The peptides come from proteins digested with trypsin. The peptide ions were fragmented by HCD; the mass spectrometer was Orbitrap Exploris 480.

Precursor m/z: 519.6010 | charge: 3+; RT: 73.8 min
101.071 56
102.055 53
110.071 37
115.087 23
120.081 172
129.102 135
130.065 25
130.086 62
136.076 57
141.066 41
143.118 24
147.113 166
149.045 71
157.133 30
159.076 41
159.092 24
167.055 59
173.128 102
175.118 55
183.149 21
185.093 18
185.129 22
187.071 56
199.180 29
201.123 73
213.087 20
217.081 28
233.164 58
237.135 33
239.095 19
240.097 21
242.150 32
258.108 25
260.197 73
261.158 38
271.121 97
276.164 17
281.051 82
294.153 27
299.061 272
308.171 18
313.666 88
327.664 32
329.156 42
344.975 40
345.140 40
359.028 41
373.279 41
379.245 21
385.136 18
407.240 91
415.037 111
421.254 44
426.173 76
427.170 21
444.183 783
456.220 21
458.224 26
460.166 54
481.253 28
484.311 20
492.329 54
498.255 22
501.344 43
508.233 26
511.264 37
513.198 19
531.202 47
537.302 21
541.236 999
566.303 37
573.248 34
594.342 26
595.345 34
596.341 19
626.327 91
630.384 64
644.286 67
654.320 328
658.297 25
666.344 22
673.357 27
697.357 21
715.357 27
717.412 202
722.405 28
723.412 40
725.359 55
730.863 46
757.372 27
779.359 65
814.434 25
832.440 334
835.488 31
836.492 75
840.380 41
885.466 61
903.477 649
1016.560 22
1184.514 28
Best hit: RGDDPIADSEQILK, probability 0.99
Molecular formula: C65H109N19O25; Error: -1.9 ppm; Share of listed intensity explained: 65%; Bonds covered: 11 of 13; Measured neutral mass: 1555.781 Da; Order not fixed by the main ion series: R1-D3
Explained peaks: b5+ (541.236), b4+ (444.183), y8+ (903.477), y7+ (832.440), b6+ (654.320), y6+ (717.412), y1+ (147.113), y1-H2O+ (129.102), b5++ (271.121), a6+ (626.327), b4-H2O+ (426.173), y2+ (260.197), y5+ (630.384), y1-NH3+ (130.086), y8-H2O+ (885.466), imm Q (101.071), internal-AD (187.071), b7+ (725.359), internal-DSEQ (460.166), imm E (102.055), y4+ (501.344), b3+ (329.156), y3+ (373.279), internal-AD-CO (159.076), b8+ (840.380), internal-SEQ (345.140), internal-QI (242.150), b6++ (327.664), internal-IA-CO (157.133), b11+ (1184.514), internal-SE (217.081), internal-SEQI (458.224), y7-H2O+ (814.434), internal-EQ (258.108), internal-IA (185.129), y9+ (1016.560), a7+ (697.357), internal-EQ-H2O (240.097), internal-DP (213.087), y4-NH3+ (484.311), internal-DP-CO (185.093), internal-GDDP (385.136)